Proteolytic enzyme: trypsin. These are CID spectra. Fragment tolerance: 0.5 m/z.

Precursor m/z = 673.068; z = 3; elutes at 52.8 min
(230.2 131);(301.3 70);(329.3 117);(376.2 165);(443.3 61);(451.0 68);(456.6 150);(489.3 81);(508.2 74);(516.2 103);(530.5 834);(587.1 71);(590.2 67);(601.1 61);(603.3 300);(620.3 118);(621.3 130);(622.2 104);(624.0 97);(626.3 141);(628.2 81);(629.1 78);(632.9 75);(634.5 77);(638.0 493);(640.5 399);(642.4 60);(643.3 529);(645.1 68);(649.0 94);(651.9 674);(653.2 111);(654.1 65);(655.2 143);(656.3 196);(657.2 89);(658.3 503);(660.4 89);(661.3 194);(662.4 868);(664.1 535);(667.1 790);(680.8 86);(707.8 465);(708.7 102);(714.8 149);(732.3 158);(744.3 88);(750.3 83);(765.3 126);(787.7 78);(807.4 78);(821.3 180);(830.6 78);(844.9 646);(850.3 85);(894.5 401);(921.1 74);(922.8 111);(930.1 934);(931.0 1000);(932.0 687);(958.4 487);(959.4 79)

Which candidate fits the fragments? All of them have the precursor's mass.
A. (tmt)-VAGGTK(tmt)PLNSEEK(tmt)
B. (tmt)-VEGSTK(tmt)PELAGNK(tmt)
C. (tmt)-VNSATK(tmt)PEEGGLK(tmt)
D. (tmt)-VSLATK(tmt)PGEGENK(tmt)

C
Count the b and y ions that match: 6 for A, 7 for B, 18 for C and 5 for D.

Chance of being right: 0.99
Fragment assignments:
| m/z | ion |
|---|---|
| 329.3 | b1 |
| 376.2 | y1 |
| 443.3 | b2 |
| 489.3 | y2 |
| 530.5 | b6²⁺ |
| 601.1 | b4 |
| 603.3 | y4 |
| 634.5 | b8-H2O²⁺ |
| 643.3 | b8²⁺ |
| 658.3 | y8²⁺ |
| 667.1 | precursor-H2O³⁺ |
| 707.8 | b9²⁺ |
| 732.3 | y5 |
| 744.3 | y10²⁺ |
| 765.3 | b11²⁺ |
| 821.3 | b12²⁺ |
| 844.9 | y12²⁺ |
| 958.4 | y7 |
| 959.4 | y7 isotope |